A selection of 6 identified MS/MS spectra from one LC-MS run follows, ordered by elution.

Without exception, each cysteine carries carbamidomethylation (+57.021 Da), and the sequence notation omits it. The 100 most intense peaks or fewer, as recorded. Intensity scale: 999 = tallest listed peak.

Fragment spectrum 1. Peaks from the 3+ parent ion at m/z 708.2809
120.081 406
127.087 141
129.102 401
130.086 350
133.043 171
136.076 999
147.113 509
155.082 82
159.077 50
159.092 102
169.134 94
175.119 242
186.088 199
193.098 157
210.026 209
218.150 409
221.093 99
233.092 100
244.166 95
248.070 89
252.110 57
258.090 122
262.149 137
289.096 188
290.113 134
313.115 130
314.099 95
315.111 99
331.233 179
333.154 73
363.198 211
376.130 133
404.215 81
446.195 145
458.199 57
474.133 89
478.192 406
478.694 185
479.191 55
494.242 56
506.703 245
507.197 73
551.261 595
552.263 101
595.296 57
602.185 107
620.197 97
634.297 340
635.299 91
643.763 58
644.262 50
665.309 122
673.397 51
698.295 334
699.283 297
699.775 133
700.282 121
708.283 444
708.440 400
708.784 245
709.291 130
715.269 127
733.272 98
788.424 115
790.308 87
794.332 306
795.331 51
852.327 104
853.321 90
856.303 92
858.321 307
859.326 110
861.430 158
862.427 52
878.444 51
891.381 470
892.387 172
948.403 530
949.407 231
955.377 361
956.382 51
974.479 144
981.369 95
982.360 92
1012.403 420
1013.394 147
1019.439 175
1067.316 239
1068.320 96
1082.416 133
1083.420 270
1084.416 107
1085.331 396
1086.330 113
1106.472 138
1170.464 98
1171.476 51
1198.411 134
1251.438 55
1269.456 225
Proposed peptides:
1. EDSCQLGYSAGPCM[+15.9949]GMTSR (0.99)
Molecular formula: C82H131N25O33S4
Protein: Protein AMBP (AMBP, P02760)
Annotated peaks: [(136.076, "immonium Y"), (551.261, "y(5)"), (948.403, "y(9)-CH4SO"), (891.381, "y(8)-CH4SO"), (708.283, "p(3+)"), (1012.403, "y(9)"), (478.192, "y(8)(2+)"), (955.377, "y(8)"), (634.297, "y(6)-CH4SO"), (698.295, "y(6)"), (858.321, "y(7)"), (794.332, "y(7)-CH4SO"), (1083.420, "y(10)"), (506.703, "y(9)(2+)"), (175.119, "y(1)"), (949.407, "y(9)-CH4SO 13C"), (363.198, "y(3)"), (478.694, "y(8)(2+) 13C"), (1019.439, "y(10)-CH4SO"), (892.387, "y(8)-CH4SO 13C"), (133.043, "immonium C(cam)"), (446.195, "y(8)-CH4SO(2+)"), (1106.472, "y(11)-CH4SO"), (262.149, "y(2)"), (376.130, "internal SCQ"), (715.269, "b(6)-H2O"), (859.326, "y(7) 13C"), (602.185, "b(5)-H2O"), (1084.416, "y(10) 13C"), (552.263, "y(5) 13C"), (315.111, "internal GPC"), (733.272, "b(6)"), (1170.464, "y(11)"), (620.197, "b(5)"), (314.099, "b(3)-H2O"), (635.299, "y(6)-CH4SO 13C"), (474.133, "b(4)-H2O"), (790.308, "b(7)"), (494.242, "y(4)"), (479.191, "y(8)(2+) 13C2"), (1171.476, "y(11) 13C"), (956.382, "y(8) 13C"), (795.331, "y(7)-CH4SO 13C")]

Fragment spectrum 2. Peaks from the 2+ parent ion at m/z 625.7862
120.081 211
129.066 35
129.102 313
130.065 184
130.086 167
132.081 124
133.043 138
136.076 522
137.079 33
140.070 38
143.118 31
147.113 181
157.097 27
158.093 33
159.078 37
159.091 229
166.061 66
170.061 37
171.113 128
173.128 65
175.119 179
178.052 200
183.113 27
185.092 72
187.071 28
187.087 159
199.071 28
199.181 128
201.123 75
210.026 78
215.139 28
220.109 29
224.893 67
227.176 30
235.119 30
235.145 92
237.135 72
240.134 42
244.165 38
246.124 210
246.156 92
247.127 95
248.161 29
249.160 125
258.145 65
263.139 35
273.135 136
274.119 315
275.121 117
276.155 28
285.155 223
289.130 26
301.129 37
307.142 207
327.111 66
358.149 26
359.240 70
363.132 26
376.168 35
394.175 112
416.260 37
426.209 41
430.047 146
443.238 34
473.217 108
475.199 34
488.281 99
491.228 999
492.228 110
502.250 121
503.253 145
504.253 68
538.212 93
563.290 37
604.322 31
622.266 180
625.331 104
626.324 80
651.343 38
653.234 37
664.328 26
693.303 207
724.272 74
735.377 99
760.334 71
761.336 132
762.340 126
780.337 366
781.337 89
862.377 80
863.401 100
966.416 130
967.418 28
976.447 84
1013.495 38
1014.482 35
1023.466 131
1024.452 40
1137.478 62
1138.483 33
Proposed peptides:
1. LGNWSAMPSCK (0.99)
Molecular formula: C53H83N15O16S2
Protein: Beta-2-glycoprotein 1 (APOH, P02749)
Annotated peaks: [(491.228, "y(4)"), (780.337, "y(7)"), (129.102, "y(1)-H2O"), (159.091, "immonium W"), (285.155, "b(3)"), (307.142, "y(2)"), (693.303, "y(6)"), (147.113, "y(1)"), (622.266, "y(5)"), (130.086, "y(1)-NH3"), (133.043, "immonium C(cam)"), (966.416, "y(8)"), (171.113, "b(2)"), (394.175, "y(3)"), (492.228, "y(4) 13C"), (473.217, "y(4)-H2O"), (781.337, "y(7) 13C"), (1137.478, "y(10)"), (376.168, "y(3)-H2O"), (475.199, "y(8)-NH3(2+)"), (1138.483, "y(10) 13C"), (143.118, "a(2)"), (967.418, "y(8) 13C"), (358.149, "internal GNW"), (289.130, "y(2)-H2O")]

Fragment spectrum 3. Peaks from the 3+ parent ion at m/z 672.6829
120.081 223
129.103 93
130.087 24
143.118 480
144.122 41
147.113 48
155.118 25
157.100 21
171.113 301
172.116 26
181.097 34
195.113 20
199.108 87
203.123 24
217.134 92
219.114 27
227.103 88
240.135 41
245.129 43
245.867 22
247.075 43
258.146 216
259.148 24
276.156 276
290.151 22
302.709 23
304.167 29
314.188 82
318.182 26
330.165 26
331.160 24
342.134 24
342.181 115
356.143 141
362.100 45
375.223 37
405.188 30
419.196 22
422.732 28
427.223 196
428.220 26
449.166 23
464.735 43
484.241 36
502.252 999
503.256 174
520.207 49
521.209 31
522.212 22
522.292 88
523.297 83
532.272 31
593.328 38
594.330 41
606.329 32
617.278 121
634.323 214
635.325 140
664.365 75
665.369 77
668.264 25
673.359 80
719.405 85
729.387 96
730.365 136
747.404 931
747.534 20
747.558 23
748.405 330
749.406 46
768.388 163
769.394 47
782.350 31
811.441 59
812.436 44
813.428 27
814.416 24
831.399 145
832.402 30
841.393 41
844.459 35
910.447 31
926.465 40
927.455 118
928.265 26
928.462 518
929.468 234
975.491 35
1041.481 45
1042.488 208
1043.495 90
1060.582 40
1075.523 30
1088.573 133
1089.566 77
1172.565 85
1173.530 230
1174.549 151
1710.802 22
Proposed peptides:
1. KSDVGFLPPFPTLDPEEK (0.99)
Molecular formula: C94H142N20O29
Protein: Afamin (AFM, P43652)
Annotated peaks: [(502.252, "y(4)"), (747.404, "b(7)"), (928.462, "y(8)"), (748.405, "b(7) 13C"), (276.156, "y(2)"), (929.468, "y(8) 13C"), (120.081, "immonium F"), (258.146, "y(2)-H2O"), (634.323, "b(6)"), (503.256, "y(4) 13C"), (831.399, "y(7)"), (356.143, "internal PEE"), (635.325, "b(6) 13C"), (730.365, "y(6)"), (1088.573, "b(10)"), (617.278, "y(5)"), (342.181, "internal PPF"), (729.387, "b(7)-H2O"), (129.103, "y(1)-H2O"), (217.134, "internal PF-CO"), (227.103, "internal PE"), (199.108, "b(2)-NH3"), (1172.565, "y(10)"), (719.405, "a(7)"), (147.113, "y(1)"), (749.406, "b(7) 13C2"), (464.735, "y(8)(2+)"), (245.129, "internal PF"), (926.465, "b(17)-H2O(2+)"), (1060.582, "a(10)"), (593.328, "b(11)(2+)"), (484.241, "y(4)-H2O"), (844.459, "b(8)"), (606.329, "a(6)"), (910.447, "y(8)-H2O"), (832.402, "y(7) 13C"), (1075.523, "y(9)"), (304.167, "internal VGF"), (422.732, "b(8)(2+)"), (330.165, "internal TLD"), (318.182, "internal GFL"), (331.160, "b(3)"), (130.087, "y(1)-NH3"), (259.148, "y(2)-H2O 13C"), (419.196, "internal DVGF"), (195.113, "internal PP")]
Probably mixed in: AVMDDFAAFVEK/2 at m/z 671.82, with b(2) 171.113, y(3) 375.223, y(4) 522.292, y(6) 664.365, y(7) 811.441

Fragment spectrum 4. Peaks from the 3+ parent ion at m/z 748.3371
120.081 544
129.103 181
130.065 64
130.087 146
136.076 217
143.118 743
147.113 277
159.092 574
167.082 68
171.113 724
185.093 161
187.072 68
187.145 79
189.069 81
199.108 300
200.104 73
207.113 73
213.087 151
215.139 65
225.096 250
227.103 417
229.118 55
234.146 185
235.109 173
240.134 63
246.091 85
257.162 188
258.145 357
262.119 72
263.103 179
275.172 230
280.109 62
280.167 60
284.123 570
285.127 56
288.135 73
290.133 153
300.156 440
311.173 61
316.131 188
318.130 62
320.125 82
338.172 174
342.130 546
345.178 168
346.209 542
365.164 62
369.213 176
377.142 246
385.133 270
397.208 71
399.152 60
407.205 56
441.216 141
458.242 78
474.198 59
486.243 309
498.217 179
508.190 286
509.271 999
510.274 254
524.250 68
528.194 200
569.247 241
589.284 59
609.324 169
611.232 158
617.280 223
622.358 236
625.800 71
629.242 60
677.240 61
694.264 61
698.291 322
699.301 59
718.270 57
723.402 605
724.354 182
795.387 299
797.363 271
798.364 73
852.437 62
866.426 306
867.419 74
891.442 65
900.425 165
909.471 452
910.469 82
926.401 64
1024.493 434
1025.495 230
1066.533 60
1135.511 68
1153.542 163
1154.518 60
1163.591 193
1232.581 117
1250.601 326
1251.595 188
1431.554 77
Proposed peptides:
1. GLEWMGGFDPEDGETIYAQK (0.99)
Molecular formula: C100H143N23O34S
Protein: Immunoglobulin heavy variable 1-24 (IGHV1-24, A0A0C4DH33)
Annotated peaks: [(509.271, "y(4)"), (143.118, "a(2)"), (171.113, "b(2)"), (723.402, "y(6)"), (159.092, "immonium W"), (342.130, "internal DPE"), (120.081, "immonium F"), (346.209, "y(3)"), (909.471, "y(8)"), (300.156, "b(3)"), (1024.493, "y(9)"), (227.103, "internal PE"), (258.145, "y(2)-NH3"), (1250.601, "y(11)"), (199.108, "internal PE-CO"), (147.113, "y(1)"), (510.274, "y(4) 13C"), (622.358, "y(5)"), (1025.495, "y(9) 13C"), (275.172, "y(2)"), (617.280, "b(5)"), (136.076, "immonium Y"), (528.194, "internal PEDGE"), (257.162, "y(2)-H2O"), (1251.595, "y(11) 13C"), (316.131, "internal EW"), (129.103, "y(1)-H2O"), (263.103, "internal FD"), (235.109, "internal YA"), (1153.542, "y(10)"), (185.093, "internal DP-CO"), (290.133, "internal WM-CO"), (213.087, "internal DP"), (130.087, "y(1)-NH3"), (1232.581, "y(11)-H2O"), (246.091, "internal MGG"), (910.469, "y(8) 13C"), (320.125, "internal GFD"), (189.069, "internal MG"), (187.145, "internal TI-CO"), (200.104, "internal AQ"), (207.113, "internal YA-CO"), (288.135, "internal EW-CO"), (262.119, "internal GGF"), (625.800, "y(11)(2+)"), (187.072, "internal GE"), (215.139, "internal TI"), (318.130, "internal WM"), (852.437, "y(7)"), (629.242, "internal PEDGET"), (399.152, "internal PEDG"), (589.284, "a(5)")]
Probably mixed in: SHCIAEVENDEM[+15.9949]PADLPSLAADFVESK/4 at m/z 748.34, with y(2) 234.146, b(4) 498.217, y(5) 609.324, b(6) 698.291, y(6) 724.354, y(7) 795.387, b(7) 797.363, y(8) 866.426, b(8) 926.401, y(11) 1163.591, b(12) 1431.554

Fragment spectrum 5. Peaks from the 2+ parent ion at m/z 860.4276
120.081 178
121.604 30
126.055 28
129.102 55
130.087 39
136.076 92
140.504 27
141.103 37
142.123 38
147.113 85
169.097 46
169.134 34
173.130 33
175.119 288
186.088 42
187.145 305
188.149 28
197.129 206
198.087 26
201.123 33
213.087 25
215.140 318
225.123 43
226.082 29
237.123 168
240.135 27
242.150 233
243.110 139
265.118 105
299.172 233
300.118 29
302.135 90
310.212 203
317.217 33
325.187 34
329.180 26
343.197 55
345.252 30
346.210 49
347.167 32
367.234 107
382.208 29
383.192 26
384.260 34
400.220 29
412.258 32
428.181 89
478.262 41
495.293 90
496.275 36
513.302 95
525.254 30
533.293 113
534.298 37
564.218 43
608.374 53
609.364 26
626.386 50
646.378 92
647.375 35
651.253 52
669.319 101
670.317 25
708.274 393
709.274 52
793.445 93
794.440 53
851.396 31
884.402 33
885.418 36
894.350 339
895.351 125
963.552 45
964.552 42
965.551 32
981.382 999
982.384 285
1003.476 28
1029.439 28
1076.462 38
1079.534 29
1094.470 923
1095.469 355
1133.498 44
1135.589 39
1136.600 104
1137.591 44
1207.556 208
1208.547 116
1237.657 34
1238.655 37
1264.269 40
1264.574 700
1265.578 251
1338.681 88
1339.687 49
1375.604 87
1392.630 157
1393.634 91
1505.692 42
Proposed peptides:
1. LTLQGIISWGSGCGDR (0.99)
Molecular formula: C73H118N22O24S
Protein: Coagulation factor XII (F12, P00748)
Annotated peaks: [(981.382, "y(9)"), (1094.470, "y(10)"), (1264.574, "y(12)"), (708.274, "y(7)"), (1095.469, "y(10) 13C"), (894.350, "y(8)"), (215.140, "b(2)"), (187.145, "a(2)"), (175.119, "y(1)"), (982.384, "y(9) 13C"), (1265.578, "y(12) 13C"), (299.172, "internal LQG"), (242.150, "internal LQ"), (1207.556, "y(11)"), (197.129, "b(2)-H2O"), (310.212, "b(3)-H2O"), (1392.630, "y(13)"), (895.351, "y(8) 13C"), (513.302, "b(5)"), (1393.634, "y(13) 13C"), (495.293, "b(5)-H2O"), (1375.604, "y(13)-NH3"), (343.197, "internal TLQ"), (608.374, "b(6)-H2O"), (709.274, "y(7) 13C"), (651.253, "y(6)"), (626.386, "b(6)"), (564.218, "y(5)"), (186.088, "internal QG"), (1076.462, "y(10)-H2O"), (496.275, "b(5)-NH3"), (325.187, "internal TLQ-H2O"), (201.123, "internal IS"), (173.130, "internal IS-CO"), (412.258, "internal LQGI"), (347.167, "y(3)"), (400.220, "internal TLQG"), (188.149, "a(2) 13C"), (609.364, "b(6)-NH3")]

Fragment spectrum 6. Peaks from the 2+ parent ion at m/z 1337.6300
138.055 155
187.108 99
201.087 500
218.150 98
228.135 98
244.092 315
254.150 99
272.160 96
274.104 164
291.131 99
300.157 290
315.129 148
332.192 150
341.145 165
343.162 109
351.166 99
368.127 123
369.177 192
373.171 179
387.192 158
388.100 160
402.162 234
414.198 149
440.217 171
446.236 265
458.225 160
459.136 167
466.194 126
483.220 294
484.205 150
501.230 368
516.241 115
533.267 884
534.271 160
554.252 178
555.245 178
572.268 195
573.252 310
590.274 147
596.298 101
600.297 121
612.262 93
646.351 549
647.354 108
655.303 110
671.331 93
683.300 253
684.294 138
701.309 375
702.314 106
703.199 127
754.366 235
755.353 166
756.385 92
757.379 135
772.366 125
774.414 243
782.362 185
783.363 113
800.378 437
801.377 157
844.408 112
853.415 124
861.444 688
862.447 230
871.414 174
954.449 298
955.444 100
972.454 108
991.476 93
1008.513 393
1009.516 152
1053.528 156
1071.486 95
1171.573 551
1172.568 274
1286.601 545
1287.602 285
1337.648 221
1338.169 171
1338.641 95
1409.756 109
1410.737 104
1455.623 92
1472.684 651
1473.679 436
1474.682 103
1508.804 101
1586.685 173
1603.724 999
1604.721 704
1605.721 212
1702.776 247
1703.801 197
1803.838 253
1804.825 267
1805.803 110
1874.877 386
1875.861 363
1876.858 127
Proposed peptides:
1. AEVSADQVATVMWDYFSQLSNNAK (0.99)
Molecular formula: C117H176N30O40S
Protein: Apolipoprotein A-IV (APOA4, P06727)
Annotated peaks: [(1603.724, "y(13)"), (533.267, "y(5)"), (1604.721, "y(13) 13C"), (861.444, "y(8)"), (1472.684, "y(12)"), (1171.573, "y(10)"), (646.351, "y(6)"), (1286.601, "y(11)"), (201.087, "b(2)"), (800.378, "b(8)"), (1473.679, "y(12) 13C"), (1008.513, "y(9)"), (1874.877, "y(16)"), (701.309, "b(7)"), (244.092, "internal DQ"), (573.252, "b(6)"), (954.449, "b(10)-H2O"), (300.157, "b(3)"), (1287.602, "y(11) 13C"), (1172.568, "y(10) 13C"), (446.236, "y(4)"), (1803.838, "y(15)"), (683.300, "b(7)-H2O"), (1702.776, "y(14)"), (774.414, "y(7)"), (402.162, "internal SADQ"), (862.447, "y(8) 13C"), (1605.721, "y(13) 13C2"), (369.177, "b(4)-H2O"), (782.362, "b(8)-H2O"), (373.171, "internal VSAD"), (555.245, "b(6)-H2O"), (871.414, "b(9)"), (1586.685, "y(13)-NH3"), (440.217, "b(5)-H2O"), (274.104, "internal SAD"), (458.225, "b(5)"), (534.271, "y(5) 13C"), (387.192, "b(4)"), (801.377, "b(8) 13C"), (1053.528, "b(11)-H2O"), (1009.516, "y(9) 13C"), (332.192, "y(3)"), (414.198, "internal ADQV"), (315.129, "internal ADQ"), (757.379, "y(7)-NH3"), (853.415, "b(9)-H2O"), (516.241, "y(5)-NH3"), (783.363, "b(8)-H2O 13C"), (844.408, "y(8)-NH3"), (343.162, "internal DQV"), (647.354, "y(6) 13C"), (972.454, "b(10)"), (702.314, "b(7) 13C"), (1474.682, "y(12) 13C2"), (187.108, "internal VS"), (218.150, "y(2)"), (228.135, "internal QV"), (272.160, "a(3)"), (991.476, "y(9)-NH3")]

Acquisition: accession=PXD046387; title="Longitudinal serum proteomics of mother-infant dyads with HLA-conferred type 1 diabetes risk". Species sampled: Homo sapiens. Recorded for this sample: material: serum; clinical group: HLA-conferred type 1 diabetes risk. Protease used: trypsin. Fragmentation by HCD; spectra measured on Q Exactive HF.